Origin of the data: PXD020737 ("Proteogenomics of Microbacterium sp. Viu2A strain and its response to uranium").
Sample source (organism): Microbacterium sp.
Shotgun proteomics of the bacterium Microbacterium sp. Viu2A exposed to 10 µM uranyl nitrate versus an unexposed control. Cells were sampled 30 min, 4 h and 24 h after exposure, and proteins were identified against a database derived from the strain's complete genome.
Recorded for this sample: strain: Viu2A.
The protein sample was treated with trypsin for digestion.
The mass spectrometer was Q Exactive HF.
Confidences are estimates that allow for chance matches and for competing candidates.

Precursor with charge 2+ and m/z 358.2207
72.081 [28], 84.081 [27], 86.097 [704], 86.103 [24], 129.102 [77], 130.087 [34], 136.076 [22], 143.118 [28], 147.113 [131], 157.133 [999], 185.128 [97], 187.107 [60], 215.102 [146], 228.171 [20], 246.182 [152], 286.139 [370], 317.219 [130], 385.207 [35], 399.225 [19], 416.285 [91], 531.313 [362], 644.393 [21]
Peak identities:
147.113  y1 +K
246.182  y2 +V
317.219  y3 +A
416.285  y4 +V
531.313  y5 +D
644.393  y6 +I
185.128  b2 +AI
399.225  b4 +DV
129.102  y1-H2O
130.087  y1-NH3
228.171  y2-H2O
157.133  a2
187.107  int(DV-CO)
215.102  int(DV)
286.139  int(DVA)
385.207  int(DVAV)
72.081  immonium V
84.081  immonium K-NH3
86.097  immonium L/I
Interpretation: AIDVAVK, probability 99%
Mods: none
Monoisotopic mass: 714.4276 Da
Mass error: -1.0 ppm
Order not fixed by the main ion series: none